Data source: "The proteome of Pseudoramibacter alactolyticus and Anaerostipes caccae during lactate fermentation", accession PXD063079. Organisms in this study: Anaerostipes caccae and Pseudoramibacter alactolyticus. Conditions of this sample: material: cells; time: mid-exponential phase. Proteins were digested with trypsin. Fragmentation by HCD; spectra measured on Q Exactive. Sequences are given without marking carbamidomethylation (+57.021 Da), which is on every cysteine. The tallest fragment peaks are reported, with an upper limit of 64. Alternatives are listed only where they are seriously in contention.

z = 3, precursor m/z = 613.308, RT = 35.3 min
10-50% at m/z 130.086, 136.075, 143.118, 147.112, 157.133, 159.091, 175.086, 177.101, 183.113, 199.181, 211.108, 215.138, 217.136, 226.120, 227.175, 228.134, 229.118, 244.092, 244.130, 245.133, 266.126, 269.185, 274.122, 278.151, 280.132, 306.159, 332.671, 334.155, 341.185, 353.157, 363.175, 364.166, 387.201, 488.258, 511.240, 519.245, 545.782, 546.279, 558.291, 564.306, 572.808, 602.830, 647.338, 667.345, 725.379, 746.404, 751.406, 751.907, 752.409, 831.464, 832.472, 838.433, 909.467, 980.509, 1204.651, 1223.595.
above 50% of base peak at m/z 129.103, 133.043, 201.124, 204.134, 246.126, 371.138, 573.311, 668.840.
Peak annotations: {"147.112": "y1", "204.134": "y2", "519.245": "y5", "647.338": "y6", "746.404": "y7", "909.467": "y8", "980.509": "y9", "1223.595": "y11", "668.840": "y12(2+)", "725.379": "y13(2+)", "229.118": "b2", "129.103": "y1-H2O", "130.086": "y1-NH3", "545.782": "y10-H2O(2+)", "546.279": "y10-NH3(2+)", "211.108": "b2-H2O", "371.138": "b3-H2O", "201.124": "a2", "133.043": "C(cam) immonium", "136.075": "Y immonium"}
Proposed peptides: {"EVCLLDQAYVKAEDGK": 0.99}
PTMs: only the fixed ones | Calculated monoisotopic mass: 1836.8928 Da | Species: Anaerostipes caccae | Stretches of unproven order: E1-V2, D6-Q7, A12-D14